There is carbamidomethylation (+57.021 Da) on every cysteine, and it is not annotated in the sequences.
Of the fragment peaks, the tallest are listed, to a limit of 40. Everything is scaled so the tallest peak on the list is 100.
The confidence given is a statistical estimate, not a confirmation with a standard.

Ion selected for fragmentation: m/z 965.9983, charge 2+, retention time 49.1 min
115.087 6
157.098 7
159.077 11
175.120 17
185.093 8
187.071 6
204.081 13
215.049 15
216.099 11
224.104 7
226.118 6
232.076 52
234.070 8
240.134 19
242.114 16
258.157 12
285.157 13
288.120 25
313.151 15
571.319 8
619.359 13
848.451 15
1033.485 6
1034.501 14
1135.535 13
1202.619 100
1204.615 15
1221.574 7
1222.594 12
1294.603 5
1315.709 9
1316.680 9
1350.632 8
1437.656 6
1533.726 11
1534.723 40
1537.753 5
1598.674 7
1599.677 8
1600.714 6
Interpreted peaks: 159.077 = b2; 175.120 = y1; 288.120 = b3; 619.359 = y5; 1202.619 = y10; 1315.709 = y11
Candidate sequences: {"TGEISQLPQEQTPYAIR": "90%"}
Mods: none | Chemical formula: C84H135N23O29 | Monoisotopic mass: 1929.9796 Da | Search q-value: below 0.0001 | Protein: Uncharacterized protein (FUT82_15435, A0A0B7GUU1) | Residues: 433-449

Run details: Sample details: material: cell pellet. Digest: trypsin. Instrument: Q Exactive.